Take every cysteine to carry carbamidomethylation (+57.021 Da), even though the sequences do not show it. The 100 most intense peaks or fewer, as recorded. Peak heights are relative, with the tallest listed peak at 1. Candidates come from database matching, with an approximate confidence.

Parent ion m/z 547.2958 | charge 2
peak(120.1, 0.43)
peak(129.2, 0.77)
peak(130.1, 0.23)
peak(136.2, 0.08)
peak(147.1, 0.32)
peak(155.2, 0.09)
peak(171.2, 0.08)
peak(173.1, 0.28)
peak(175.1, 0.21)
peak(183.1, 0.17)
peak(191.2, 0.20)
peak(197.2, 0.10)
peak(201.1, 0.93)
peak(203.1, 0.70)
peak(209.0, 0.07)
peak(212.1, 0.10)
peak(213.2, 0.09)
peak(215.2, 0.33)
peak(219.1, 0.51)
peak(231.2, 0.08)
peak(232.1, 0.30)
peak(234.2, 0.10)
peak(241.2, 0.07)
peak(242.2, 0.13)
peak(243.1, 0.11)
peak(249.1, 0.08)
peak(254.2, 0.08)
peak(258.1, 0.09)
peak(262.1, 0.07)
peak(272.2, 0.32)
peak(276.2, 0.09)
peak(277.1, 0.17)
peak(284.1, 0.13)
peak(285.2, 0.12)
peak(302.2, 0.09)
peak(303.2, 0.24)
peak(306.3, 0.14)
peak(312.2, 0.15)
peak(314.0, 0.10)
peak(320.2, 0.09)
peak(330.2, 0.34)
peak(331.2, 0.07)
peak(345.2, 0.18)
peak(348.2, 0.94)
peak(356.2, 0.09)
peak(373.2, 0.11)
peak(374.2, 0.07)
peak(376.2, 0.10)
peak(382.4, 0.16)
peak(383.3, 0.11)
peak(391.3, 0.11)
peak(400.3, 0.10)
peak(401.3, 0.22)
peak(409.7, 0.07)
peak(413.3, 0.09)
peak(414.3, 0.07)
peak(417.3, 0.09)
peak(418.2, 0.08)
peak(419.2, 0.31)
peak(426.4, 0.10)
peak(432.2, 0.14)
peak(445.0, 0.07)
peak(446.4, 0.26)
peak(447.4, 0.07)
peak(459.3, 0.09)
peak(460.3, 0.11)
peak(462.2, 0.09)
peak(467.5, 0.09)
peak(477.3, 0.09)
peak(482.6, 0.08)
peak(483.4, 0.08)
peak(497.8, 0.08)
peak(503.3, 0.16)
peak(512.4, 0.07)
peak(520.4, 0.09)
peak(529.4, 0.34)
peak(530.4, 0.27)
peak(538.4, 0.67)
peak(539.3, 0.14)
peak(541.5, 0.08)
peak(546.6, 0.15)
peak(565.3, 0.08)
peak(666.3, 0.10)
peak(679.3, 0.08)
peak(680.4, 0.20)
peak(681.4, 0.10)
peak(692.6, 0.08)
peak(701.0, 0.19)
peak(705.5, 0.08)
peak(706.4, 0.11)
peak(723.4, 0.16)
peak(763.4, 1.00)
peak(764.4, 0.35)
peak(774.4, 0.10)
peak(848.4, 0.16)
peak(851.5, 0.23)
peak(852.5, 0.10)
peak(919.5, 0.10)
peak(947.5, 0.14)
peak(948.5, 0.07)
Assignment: EAFATKGELK
Est. probability: 0.80
Next best: something else [0.20]
Observed mass: 1092.577 Da
Annotated peaks: 147.1 = y1, 446.4 = y4, 201.1 = b2, 348.2 = b3, 419.2 = b4, 947.5 = b9, 129.2 = y1-H2O, 183.1 = b2-H2O, 330.2 = b3-H2O, 401.3 = b4-H2O, 173.1 = a2, 320.2 = a3, 391.3 = a4, 538.4 = p-H2O++, 120.1 = immonium F, 948.5 = b9 isotope

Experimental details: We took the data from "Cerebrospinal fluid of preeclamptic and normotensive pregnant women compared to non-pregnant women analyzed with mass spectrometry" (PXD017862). Derived from Homo sapiens. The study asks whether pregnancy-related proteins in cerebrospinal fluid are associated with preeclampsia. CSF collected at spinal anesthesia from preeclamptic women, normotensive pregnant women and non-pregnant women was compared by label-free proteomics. Sample details: material: cerebrospinal fluid; clinical group: preeclampsia. Proteolysis: trypsin. Acquisition was done on Orbitrap Fusion Lumos. Fragment tolerance: 0.5 m/z.